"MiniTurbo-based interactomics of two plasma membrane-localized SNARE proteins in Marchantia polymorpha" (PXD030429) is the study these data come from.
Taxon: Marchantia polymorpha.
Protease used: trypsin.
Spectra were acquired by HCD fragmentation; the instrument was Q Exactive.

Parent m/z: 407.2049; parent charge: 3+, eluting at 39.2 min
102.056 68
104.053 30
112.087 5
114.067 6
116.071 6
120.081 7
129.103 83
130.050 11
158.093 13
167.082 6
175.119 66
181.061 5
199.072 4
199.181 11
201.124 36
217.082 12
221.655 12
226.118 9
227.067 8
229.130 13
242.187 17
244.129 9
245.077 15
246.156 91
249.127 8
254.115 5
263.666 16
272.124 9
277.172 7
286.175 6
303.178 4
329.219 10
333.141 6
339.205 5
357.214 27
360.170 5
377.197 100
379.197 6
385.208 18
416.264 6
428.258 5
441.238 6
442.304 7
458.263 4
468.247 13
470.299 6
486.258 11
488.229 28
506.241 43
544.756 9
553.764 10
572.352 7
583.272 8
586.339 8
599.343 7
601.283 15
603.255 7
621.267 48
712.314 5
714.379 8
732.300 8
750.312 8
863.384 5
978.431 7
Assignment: IKDIEDEMAR 99%
Mods: none
Formula: C50H86N14O19S
Theoretical neutral mass: 1218.5914 Da
Observed mass: 1218.593 Da
Order taken from the database: none
Annotation: y3 377.197 | y2 246.156 | imm E 102.056 | y1 175.119 | y5 621.267 | y4 506.241 | imm M 104.053 | y4-H2O 488.229 | b3 357.214 | b2 242.187 | ED internal 245.077 | y1-NH3 158.093 | y2-NH3 229.130 | ED-CO internal 217.082 | KDIE internal 486.258 | a3 329.219 | y9^2+ 553.764 | y9-H2O^2+ 544.756 | KD internal 244.129 | ED-H2O internal 227.067 | y6-H2O 732.300 | y6 750.312 | b5 599.343 | y8 978.431 | a4 442.304 | y5-H2O 603.255 | b4 470.299 | b3-H2O 339.205 | y3-NH3 360.170 | imm R-NH3 112.087